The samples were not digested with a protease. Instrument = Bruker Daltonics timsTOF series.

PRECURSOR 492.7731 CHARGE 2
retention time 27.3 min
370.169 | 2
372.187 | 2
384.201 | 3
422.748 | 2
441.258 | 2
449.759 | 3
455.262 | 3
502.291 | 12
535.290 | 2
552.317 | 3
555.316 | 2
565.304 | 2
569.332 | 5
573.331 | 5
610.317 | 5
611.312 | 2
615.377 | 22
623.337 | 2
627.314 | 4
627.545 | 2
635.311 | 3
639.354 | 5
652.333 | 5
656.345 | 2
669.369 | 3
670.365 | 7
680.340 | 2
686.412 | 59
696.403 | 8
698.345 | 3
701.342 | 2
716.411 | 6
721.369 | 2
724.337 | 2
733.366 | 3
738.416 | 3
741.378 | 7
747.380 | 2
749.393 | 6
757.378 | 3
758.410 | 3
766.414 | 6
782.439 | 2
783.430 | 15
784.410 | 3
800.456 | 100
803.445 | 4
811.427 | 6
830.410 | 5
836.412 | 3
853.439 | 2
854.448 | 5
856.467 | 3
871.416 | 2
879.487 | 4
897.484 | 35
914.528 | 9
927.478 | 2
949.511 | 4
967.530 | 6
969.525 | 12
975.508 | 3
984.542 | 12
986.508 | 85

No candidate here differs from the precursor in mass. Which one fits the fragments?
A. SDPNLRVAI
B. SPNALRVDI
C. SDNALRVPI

It is B, SPNALRVDI.

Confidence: very strong, 99%
Fragment ions:
ion	m/z
y(4)	502.291
y(5)	615.377
y(6)	686.412
y(7)	800.456
b(4)	370.169
b(6)	639.354
b(7)	738.416
b(8)	853.439
y(7)-H2O	782.439
y(7)-NH3	783.430
y(8)-H2O	879.487
b(8)-NH3	836.412
parent	984.542
int. NALR	455.262
int. PNALR	552.317